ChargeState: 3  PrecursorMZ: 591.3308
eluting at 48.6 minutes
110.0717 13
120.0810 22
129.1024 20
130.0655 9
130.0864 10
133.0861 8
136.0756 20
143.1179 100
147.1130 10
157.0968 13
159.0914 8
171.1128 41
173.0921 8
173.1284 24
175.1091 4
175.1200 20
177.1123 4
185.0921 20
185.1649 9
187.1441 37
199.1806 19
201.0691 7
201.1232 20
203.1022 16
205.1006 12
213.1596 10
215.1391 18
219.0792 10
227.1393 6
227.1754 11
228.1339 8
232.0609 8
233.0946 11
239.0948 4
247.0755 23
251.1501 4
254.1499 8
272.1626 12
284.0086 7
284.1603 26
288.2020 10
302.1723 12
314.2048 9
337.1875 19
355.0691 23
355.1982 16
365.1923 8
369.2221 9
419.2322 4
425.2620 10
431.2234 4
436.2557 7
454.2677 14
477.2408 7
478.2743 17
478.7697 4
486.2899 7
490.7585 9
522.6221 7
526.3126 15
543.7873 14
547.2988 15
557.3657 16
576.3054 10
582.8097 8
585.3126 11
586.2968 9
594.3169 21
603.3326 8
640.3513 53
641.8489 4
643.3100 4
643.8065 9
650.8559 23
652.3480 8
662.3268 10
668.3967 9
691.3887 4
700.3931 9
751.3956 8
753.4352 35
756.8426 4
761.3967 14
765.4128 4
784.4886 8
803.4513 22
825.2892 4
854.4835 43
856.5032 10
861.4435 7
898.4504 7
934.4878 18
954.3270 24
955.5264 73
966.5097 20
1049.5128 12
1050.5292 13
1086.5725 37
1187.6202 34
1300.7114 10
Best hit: GITTVLTMTTINTHLR (confident)
Calculated monoisotopic mass: 1770.9662 Da | Matched intensity: 60% | Cleavages seen: 14 of 15 | Precursor neutral mass: 1770.971 Da
Explained peaks:
175.1200,y1 +R
288.2020,y2 +L
425.2620,y3 +H
526.3126,y4 +T
640.3513,y5 +N
753.4352,y6 +I
854.4835,y7 +T
955.5264,y8 +T
478.2743,y8++
1086.5725,y9 +M
543.7873,y9++
1187.6202,y10 +T
594.3169,y10++
1300.7114,y11 +L
650.8559,y11++
700.3931,y12++ +V
171.1128,b2 +GI
272.1626,b3 +T
419.2322,y7-NH3++
585.3126,y10-H2O++
641.8489,y11-H2O++
691.3887,y12-H2O++
254.1499,b3-H2O
355.1982,b4-H2O
454.2677,b5-H2O
668.3967,b7-H2O
143.1179,a2
173.1284,internal TV-CO
175.1091,internal TT-CO
185.0921,internal TT-H2O
185.1649,internal VL-CO
187.1441,internal IT-CO
201.1232,internal TV
203.1022,internal TT
205.1006,internal TM-CO
213.1596,internal VL
215.1391,internal IT
228.1339,internal IN
233.0946,internal TM
251.1501,internal HL
284.1603,internal TTV-H2O
302.1723,internal TTV
314.2048,internal TVL
110.0717,Imm-H

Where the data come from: This sample is of Homo sapiens origin. Fragmentation | HCD.